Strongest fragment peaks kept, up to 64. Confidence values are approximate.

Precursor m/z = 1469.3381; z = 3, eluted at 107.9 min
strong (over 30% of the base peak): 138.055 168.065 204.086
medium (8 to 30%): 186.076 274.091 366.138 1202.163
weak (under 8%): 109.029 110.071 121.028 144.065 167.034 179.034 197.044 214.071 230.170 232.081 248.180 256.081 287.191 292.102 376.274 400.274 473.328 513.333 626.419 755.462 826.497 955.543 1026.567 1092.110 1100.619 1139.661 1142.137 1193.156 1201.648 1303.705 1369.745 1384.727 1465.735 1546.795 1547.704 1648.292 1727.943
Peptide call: [TMT6plex]-GLGFN[Glycan:HexNAc4Hex5NeuAc2]LTELAEAEIHK[TMT6plex] with an M+1 precursor
Match confidence: high
Other candidates: nothing close
Mods: a TMT 6/10/11-plex tag on the N-terminus, an N-glycan of composition HexNAc4Hex5NeuAc2 on N5 and a TMT 6/10/11-plex tag on K16 | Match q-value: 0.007 | From protein: Alpha-1-antiproteinase (SERPINA1, P34955) | Observed mass: 4404.992 Da (M+1 peak) | Order not shown by the fragments: G3-L6, T7-E8
Explained peaks: [(110.071, "imm H"), (138.055, "HexNAc fragment"), (144.065, "HexNAc fragment"), (168.065, "HexNAc-2H2O"), (186.076, "HexNAc-H2O"), (204.086, "HexNAc"), (230.170, "intact tag"), (274.091, "NeuAc-H2O"), (287.191, "b1"), (292.102, "NeuAc"), (366.138, "HexHexNAc"), (376.274, "y1"), (400.274, "b2"), (513.333, "y2"), (626.419, "y3"), (755.462, "y4"), (826.497, "y5"), (955.543, "y6"), (1026.567, "y7"), (1100.619, "Y0^2"), (1139.661, "y8"), (1202.163, "Y1^2"), (1303.705, "Y2^2"), (1369.745, "y10"), (1384.727, "Y3^2"), (1465.735, "Y4^2"), (1546.795, "Y5^2")]

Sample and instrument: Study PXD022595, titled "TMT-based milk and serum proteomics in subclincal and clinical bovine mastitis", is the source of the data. Sample species: Bos taurus. Sample details: material: serum. Proteins were digested with trypsin. The peptides were measured on Q Exactive.